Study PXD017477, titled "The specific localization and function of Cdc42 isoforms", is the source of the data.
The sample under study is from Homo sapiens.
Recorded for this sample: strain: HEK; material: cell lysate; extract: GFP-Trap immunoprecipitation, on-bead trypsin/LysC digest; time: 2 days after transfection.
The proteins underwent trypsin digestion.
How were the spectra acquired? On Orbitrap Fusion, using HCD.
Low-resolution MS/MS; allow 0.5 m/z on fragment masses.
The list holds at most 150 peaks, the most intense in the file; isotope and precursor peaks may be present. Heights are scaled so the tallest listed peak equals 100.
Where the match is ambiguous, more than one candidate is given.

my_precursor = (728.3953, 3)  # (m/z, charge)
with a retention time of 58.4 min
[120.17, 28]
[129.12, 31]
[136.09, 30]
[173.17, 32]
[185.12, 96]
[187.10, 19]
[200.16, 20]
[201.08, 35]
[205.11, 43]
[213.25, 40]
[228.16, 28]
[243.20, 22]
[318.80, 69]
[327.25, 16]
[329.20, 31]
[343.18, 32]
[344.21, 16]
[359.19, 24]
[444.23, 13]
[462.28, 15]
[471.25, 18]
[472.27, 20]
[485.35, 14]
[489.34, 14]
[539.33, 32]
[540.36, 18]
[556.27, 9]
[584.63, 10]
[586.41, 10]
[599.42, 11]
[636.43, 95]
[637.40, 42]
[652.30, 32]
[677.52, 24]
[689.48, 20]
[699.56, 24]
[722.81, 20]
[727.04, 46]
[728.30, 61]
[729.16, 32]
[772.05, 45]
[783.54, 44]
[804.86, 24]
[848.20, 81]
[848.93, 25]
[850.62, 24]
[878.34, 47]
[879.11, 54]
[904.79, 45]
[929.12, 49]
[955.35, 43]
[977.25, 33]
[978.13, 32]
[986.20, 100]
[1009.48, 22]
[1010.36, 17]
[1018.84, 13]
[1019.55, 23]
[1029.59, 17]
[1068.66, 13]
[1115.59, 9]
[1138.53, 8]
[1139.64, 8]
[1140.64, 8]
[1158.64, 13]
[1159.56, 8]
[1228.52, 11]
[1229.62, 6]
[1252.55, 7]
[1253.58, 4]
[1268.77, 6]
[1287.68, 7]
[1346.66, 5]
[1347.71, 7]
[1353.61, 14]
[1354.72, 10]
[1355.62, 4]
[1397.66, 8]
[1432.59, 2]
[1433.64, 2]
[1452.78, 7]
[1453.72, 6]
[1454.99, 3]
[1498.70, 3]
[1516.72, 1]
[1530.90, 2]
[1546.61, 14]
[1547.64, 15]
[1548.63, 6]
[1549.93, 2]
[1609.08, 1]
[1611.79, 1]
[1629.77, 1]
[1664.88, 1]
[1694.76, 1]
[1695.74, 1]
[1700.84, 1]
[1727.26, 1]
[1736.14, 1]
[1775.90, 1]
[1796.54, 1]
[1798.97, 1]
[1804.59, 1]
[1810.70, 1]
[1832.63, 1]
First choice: VLNTGSDVEEAVADALKKPAR
How sure: 99%
Theoretical neutral mass: 2182.1594 Da
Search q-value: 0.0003
Residues whose order the peaks leave open: V1-L2, S6-V8, V12-D14, A15-L16, P19-R21
Identified fragments: a2 at 185.12 | b2 at 213.25 | y2-18 at 228.16 | b5^2 at 243.20 | b3 at 327.25 | y3 at 343.18 | y4 at 471.25 | b5 at 485.35 | y17^3 at 586.41 | y5 at 599.42 | y13^2 at 699.56 | prec-18^3 at 722.81 | y7 at 783.54 | b17-18^2 at 848.20 | y17^2 at 878.34 | y18^2 at 929.12 | y19^2 at 986.20 | y10 at 1068.66 | b11 at 1115.59 | y11 at 1139.64 | y12 at 1268.77 | y13 at 1397.66